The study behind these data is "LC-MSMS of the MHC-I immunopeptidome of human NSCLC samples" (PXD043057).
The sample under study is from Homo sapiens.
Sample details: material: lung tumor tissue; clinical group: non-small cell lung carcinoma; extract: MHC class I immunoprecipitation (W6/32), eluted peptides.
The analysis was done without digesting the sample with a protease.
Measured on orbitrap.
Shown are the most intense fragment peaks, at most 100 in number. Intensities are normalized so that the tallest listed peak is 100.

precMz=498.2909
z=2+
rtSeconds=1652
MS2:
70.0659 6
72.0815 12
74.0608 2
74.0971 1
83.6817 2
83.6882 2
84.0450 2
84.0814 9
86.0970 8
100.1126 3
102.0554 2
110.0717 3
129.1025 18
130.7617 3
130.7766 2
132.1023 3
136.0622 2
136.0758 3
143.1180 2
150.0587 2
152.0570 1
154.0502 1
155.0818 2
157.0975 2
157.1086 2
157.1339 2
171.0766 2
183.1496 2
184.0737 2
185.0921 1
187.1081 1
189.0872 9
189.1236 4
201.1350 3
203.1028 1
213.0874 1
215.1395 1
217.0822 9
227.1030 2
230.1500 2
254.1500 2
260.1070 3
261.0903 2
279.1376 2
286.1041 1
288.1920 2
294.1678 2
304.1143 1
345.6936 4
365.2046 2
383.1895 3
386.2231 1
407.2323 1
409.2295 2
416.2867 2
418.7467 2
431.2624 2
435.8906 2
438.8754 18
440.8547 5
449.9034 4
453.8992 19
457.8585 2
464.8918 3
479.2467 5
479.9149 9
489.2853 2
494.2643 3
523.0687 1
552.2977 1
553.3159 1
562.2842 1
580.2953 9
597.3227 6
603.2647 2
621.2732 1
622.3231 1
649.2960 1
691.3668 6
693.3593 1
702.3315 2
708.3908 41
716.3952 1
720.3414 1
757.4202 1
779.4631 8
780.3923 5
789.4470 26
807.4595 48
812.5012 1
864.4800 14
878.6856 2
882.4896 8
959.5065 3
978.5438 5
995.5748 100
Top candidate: RHANTKVGL
Confidence in the match: 99%
Close rivals: n/a
Mods: none; Elemental formula: C42H74N16O12; Theoretical neutral mass: 994.5672 Da; Error: +0.0 ppm; Share of listed intensity explained: 58%; Backbone bonds with an ion: 7 of 8; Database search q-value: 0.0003; Protein match: Collagen alpha-3(VI) chain (COL6A3, P12111); Position in protein: 1715-1723; Taxon: Homo sapiens; Order not shown by the fragments: R1-H2
Peak labels: imm V = 72.0815; imm T = 74.0608; imm K-NH3 = 84.0814; imm L/I = 86.0970; imm H = 110.0717; y1+ = 132.1023; y2+ = 189.1236; y3+ = 288.1920; b2+ = 294.1678; b6-H2O++ = 345.6936; b3+ = 365.2046; y4+ = 416.2867; b4+ = 479.2467; prec-H2O++ = 489.2853; a5+ = 552.2977; b5-H2O+ = 562.2842; b5+ = 580.2953; b6-NH3+ = 691.3668; b6+ = 708.3908; a7+ = 779.4631; b7-H2O+ = 789.4470; b7+ = 807.4595; b8+ = 864.4800; prec+ = 995.5748